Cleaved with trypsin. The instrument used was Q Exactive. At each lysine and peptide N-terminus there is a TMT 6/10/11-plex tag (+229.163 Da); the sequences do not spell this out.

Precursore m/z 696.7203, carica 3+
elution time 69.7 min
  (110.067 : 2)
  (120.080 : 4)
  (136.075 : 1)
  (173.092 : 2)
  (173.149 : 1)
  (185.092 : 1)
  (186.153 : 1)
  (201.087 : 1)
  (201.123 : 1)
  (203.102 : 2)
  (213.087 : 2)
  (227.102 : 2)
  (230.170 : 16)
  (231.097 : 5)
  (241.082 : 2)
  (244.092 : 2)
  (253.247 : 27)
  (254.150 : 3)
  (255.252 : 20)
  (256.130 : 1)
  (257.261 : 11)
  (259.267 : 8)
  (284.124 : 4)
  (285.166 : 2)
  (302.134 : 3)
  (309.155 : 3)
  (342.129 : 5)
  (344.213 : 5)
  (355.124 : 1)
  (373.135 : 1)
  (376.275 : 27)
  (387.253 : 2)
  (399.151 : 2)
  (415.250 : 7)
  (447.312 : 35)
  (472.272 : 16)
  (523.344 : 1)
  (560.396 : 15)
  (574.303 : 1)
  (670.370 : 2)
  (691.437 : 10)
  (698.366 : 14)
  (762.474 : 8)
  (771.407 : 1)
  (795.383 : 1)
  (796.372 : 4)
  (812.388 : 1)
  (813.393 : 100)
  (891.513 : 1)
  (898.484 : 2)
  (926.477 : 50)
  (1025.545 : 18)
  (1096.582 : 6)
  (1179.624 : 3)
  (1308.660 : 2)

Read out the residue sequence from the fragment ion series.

From precursor m/z 696.7203 and charge 3+, the neutral mass comes to 2087.139 Da.

The y series is read from the C-terminus and starts from water plus a proton (19.018):
y1 376.275: +357.257 = K(+229.16)
y2 447.312: +71.037 = A
y3 560.396: +113.084 = L/I
y4 691.437: +131.041 = M
y5 762.474: +71.037 = A
y6 891.513: +129.039 = E
Last y ion to MH+: 1196.63 = a stretch of undetermined residues

We read the b series from the N-terminus, starting from a proton (1.007):
b1 344.213: +343.206 = N with the terminal +229.16
b2 415.250: +71.037 = A
b3 472.272: +57.022 = G
b5 698.366: +226.094 = maybe E + P; order not shown
b6 813.393: +115.027 = D
b7 926.477: +113.084 = L/I
b8 1025.545: +99.068 = V
b9 1096.582: +71.037 = A

Between the cleavages of b 1096.582 and y 891.513, by the precursor mass: 101.06 = T

Combined: NAG[226.094]DLVATEAMLAK. These steps give only the mass of each gap. Leu and Ile weigh the same, so both are written L.

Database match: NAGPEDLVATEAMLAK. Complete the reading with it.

The gap of 226.094 is PE, calculated 226.095.
Calculated mass 2087.134 Da; observed 2087.139 Da.

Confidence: secure
Fragment matches: 813.393 is b6, 926.477 is b7, 447.312 is y2, 376.275 is y1, 1025.545 is b8, 472.272 is b3, 230.170 is intact tag, 560.396 is y3, 698.366 is b5, 691.437 is y4, 762.474 is y5, 415.250 is b2, 1096.582 is b9, 344.213 is b1, 342.129 is int(PED), 231.097 is int(TE), 284.124 is int(GPE), 796.372 is b6-NH3, 302.134 is int(ATE), 1179.624 is b10-H2O, 227.102 is int(PE), 203.102 is int(TE-CO), 670.370 is a5, 173.092 is int(AT), 1308.660 is b11-H2O, 387.253 is a2, 399.151 is int(GPED), 213.087 is int(TE-H2O), 898.484 is a7, 891.513 is y6, 201.087 is int(EA), 795.383 is b6-H2O